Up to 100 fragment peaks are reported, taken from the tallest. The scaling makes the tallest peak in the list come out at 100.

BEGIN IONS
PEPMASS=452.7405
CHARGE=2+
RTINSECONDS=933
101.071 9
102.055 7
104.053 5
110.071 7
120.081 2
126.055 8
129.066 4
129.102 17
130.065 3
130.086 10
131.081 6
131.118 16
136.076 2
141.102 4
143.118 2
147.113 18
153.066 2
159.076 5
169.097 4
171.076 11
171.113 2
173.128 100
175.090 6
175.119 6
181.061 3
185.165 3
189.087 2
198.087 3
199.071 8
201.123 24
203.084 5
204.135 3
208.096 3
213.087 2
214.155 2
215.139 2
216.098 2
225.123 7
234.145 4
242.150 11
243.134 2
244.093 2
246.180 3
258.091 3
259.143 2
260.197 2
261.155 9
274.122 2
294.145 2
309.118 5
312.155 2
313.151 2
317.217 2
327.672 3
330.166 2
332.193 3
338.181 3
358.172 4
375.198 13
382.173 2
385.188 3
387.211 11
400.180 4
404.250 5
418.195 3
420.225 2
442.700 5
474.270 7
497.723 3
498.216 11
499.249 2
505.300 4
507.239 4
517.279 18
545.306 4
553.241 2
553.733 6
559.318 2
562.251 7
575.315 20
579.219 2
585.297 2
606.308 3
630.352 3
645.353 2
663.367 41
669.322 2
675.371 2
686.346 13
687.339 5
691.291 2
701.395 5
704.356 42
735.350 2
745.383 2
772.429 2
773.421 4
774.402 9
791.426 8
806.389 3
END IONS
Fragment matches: 147.113 -> y1, 204.135 -> y2, 261.155 -> y3, 375.198 -> y4, 474.270 -> y5, 575.315 -> y6, 704.356 -> y7, 201.123 -> b2, 330.166 -> b3, 129.102 -> y1-H2O, 130.086 -> y1-NH3, 358.172 -> y4-NH3, 686.346 -> y7-H2O, 312.155 -> b3-H2O, 173.128 -> a2, 102.055 -> immonium E
Assignment: SLETVNGGK (confidence 99%)
Modified residues: none
Theoretical neutral mass: 903.4662 Da
Share of listed intensity explained: 43%
Cleavages seen: 7 of 8
Precursor neutral mass: 903.466 Da
Looks chimeric with: IQSATSAVK (2+, m/z 452.76): 242.150 -> b2, 246.180 -> y2, 317.217 -> y3, 404.250 -> y4, 505.300 -> y5, 663.367 -> y7, 791.426 -> y8

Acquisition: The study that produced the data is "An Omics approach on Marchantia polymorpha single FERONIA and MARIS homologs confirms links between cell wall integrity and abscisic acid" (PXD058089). Biological source: Marchantia polymorpha. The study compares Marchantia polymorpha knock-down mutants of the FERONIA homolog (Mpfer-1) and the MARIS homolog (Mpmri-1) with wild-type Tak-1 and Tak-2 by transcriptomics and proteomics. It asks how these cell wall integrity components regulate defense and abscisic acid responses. Experimental condition: run type: fraction series; material: thallus with rhizoids; pooled conditions: Tak-1, Tak-2, Mpfer-1, Mpmri-1; extract: strong cation exchange fractionation; fraction: SCX fraction 5. Digestion enzyme: trypsin. Data were collected with HCD fragmentation on Q Exactive Plus.